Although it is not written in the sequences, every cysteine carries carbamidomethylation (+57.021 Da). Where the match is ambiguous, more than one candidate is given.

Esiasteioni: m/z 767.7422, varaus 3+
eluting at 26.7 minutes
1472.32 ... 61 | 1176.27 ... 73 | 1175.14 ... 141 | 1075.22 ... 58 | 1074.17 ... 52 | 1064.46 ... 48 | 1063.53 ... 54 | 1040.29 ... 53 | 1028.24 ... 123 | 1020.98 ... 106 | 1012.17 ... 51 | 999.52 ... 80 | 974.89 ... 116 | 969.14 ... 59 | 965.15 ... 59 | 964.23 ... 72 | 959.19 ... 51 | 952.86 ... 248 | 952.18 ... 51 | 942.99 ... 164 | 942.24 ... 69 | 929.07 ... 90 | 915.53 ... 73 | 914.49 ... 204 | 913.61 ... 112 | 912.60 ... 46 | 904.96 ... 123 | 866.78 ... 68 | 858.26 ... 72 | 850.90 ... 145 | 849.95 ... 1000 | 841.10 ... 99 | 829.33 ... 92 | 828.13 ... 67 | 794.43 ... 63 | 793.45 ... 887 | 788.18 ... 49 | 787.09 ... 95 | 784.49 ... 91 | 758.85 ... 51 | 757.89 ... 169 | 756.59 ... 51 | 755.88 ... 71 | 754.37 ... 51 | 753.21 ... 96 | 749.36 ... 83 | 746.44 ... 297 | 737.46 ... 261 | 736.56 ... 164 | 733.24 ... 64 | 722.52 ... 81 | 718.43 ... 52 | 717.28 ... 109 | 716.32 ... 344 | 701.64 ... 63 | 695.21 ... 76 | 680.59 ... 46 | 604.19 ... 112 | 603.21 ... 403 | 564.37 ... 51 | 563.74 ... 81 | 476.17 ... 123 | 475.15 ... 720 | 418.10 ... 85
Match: FLIVSNIATDTPEAIIQGNER
Est. probability: 99%
Alternative assignments: none
Modified residues: none
Formula: C101H165N27O34
Calculated monoisotopic mass: 2300.2012 Da
Matched intensity: 56%
Cleavages seen: 10 of 20
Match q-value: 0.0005
From protein: Glycine--tRNA ligase beta subunit (glyS, B2UFN5)
Location: 309-329
Matched peaks:
mz,ion
418.10,y3
475.15,y4
476.17,y4 M+1
563.74,y10²⁺
603.21,y5
604.19,y5 M+1
716.32,y6
717.28,y6 M+1
722.52,y13²⁺
749.36,y14-NH3²⁺ or y14-H2O²⁺
757.89,y14²⁺
784.49,b15-H2O²⁺
793.45,b15²⁺
829.33,y7
841.10,b16-H2O²⁺
849.95,b16²⁺
904.96,b17-H2O²⁺
942.99,b18²⁺
999.52,b19²⁺
1020.98,y19²⁺

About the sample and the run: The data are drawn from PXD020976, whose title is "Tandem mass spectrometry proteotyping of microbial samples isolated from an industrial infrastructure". Microbial isolates from water of two industrial radionuclide storage pools were cultured and identified by tandem mass spectrometry proteotyping (phylopeptidomics). Each isolate proteome was analysed to determine its taxonomy, with no experimental comparison between conditions. Digestion: trypsin. Mass spectrometer: LTQ Orbitrap. Fragment masses are of low resolution, good to about 0.5 m/z.